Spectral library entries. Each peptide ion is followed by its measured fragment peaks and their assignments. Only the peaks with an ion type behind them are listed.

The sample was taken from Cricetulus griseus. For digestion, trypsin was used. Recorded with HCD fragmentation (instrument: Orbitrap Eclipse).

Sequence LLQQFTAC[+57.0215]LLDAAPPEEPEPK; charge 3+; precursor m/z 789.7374
199.180 : 5 a2
226.155 : 4 y2-H2O
227.176 : 5 b2
229.119 : 6 internal-LD
242.150 : 5 internal-LQ
244.166 : 20 y2
300.155 : 3 y5^2+
342.202 : 5 internal-LLD
355.235 : 5 b3
413.205 : 4 y7^2+
453.198 : 8 internal-PPEE
461.730 : 51 y8^2+
470.262 : 13 y4
483.294 : 3 b4
502.233 : 8 internal-C[+57.0215]LLD
630.363 : 9 b5
679.295 : 15 internal-PPEEPE
731.409 : 5 b6
784.432 : 4 b7-H2O
802.448 : 6 b7
825.400 : 13 y7
904.447 : 5 y8-H2O
922.452 : 100 y8
944.468 : 4 b8-H2O
945.459 : 4 b8-NH3
962.475 : 22 b8
993.489 : 12 y9
1058.542 : 3 b9-NH3
1064.528 : 5 y10
1075.560 : 11 b9
1179.553 : 8 y11
1303.682 : 7 b11
Confidence in the match: fairly high, 95%

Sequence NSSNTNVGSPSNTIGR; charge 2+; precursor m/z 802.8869
174.087 : 4 a2
175.119 : 18 y1
202.082 : 13 b2
232.140 : 12 y2
271.104 : 4 b3-H2O
272.124 : 24 internal-SPS
345.226 : 4 y3
504.205 : 5 b5
601.221 : 5 b6-NH3
700.291 : 9 b7-NH3
717.317 : 8 b7
744.401 : 46 y7
793.883 : 6 precursor-H2O^2+
794.385 : 8 precursor-H2O^2+ isotope
831.432 : 14 y8
870.444 : 4 y9-H2O
888.454 : 100 y9
987.522 : 24 y10
1101.565 : 22 y11
1202.604 : 16 y12
1316.655 : 7 y13
Confidence in the match: high, 99%